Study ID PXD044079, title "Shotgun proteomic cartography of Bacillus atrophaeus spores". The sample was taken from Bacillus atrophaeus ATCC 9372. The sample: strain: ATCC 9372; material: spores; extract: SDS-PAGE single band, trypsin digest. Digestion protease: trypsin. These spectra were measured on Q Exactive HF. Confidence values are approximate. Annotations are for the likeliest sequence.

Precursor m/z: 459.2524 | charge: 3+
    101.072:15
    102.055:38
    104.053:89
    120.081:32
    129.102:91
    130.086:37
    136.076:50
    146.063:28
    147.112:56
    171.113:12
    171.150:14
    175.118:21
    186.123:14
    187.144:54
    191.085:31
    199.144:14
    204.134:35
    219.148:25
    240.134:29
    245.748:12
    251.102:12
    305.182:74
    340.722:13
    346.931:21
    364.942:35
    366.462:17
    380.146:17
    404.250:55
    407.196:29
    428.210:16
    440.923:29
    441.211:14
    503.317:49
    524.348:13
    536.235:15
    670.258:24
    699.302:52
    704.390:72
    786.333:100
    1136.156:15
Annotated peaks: 147.112 [y1], 204.134 [y2], 305.182 [y3], 404.250 [y4], 503.317 [y5], 129.102 [y1-H2O], 130.086 [y1-NH3], 186.123 [y2-H2O], 240.134 [b2-H2O], 428.210 [b4-H2O], 102.055 [a1]
Proposed peptide: EKTSLNEAVVTGK
Estimated confidence: highly likely, 90%
Modified residues: none; Matched intensity: 36%; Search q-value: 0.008; Residues the ladder does not order: E1-A8
Probable second peptide in the scan: MSYEMEK (2+, m/z 459.19): 407.196 [y3], 536.235 [y4], 699.302 [y5], 786.333 [y6]